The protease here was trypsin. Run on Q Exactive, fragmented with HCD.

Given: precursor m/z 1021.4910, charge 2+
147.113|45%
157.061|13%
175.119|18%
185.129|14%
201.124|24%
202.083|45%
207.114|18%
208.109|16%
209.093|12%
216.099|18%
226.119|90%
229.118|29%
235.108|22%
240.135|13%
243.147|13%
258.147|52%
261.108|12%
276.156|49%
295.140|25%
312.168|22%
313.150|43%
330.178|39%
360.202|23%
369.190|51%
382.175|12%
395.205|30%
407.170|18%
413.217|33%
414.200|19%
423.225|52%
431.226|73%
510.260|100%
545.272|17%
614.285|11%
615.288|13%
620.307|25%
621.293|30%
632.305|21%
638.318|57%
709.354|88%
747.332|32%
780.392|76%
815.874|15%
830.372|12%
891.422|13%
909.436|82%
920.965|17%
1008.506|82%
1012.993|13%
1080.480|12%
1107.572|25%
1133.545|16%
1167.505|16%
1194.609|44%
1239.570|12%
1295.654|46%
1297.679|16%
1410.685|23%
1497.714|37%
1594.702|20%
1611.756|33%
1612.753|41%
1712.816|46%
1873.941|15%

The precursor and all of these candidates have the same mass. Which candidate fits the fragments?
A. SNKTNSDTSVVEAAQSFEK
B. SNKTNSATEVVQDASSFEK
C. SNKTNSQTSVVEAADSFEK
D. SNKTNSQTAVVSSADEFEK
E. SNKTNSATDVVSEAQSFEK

A; SNKTNSDTSVVEAAQSFEK.

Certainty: 99%
Annotation:
- y(1), 147.11
- internal VE-CO, 201.12
- b(2), 202.08
- internal SF-CO, 207.11
- internal TN, 216.10
- internal VE, 229.12
- internal SF, 235.11
- internal NK, 243.15
- y(2)-H2O, 258.15
- y(2), 276.16
- b(3)-H2O, 312.17
- b(3)-NH3, 313.15
- b(3), 330.18
- b(4)-H2O, 413.22
- b(4)-NH3, 414.20
- y(3), 423.23
- b(4), 431.23
- y(4), 510.26
- b(5), 545.27
- b(6)-H2O, 614.29
- y(5)-H2O, 620.31
- y(5)-NH3, 621.29
- b(6), 632.31
- y(5), 638.32
- y(6), 709.35
- b(7), 747.33
- y(7), 780.39
- b(8)-H2O, 830.37
- y(8)-H2O, 891.42
- y(8), 909.44
- y(17)^2, 920.97
- y(9), 1008.51
- y(10), 1107.57
- b(11), 1133.55
- y(11), 1194.61
- y(12), 1295.65
- y(13), 1410.69
- y(14), 1497.71
- y(15), 1611.76
- y(15) M+1, 1612.75
- y(16), 1712.82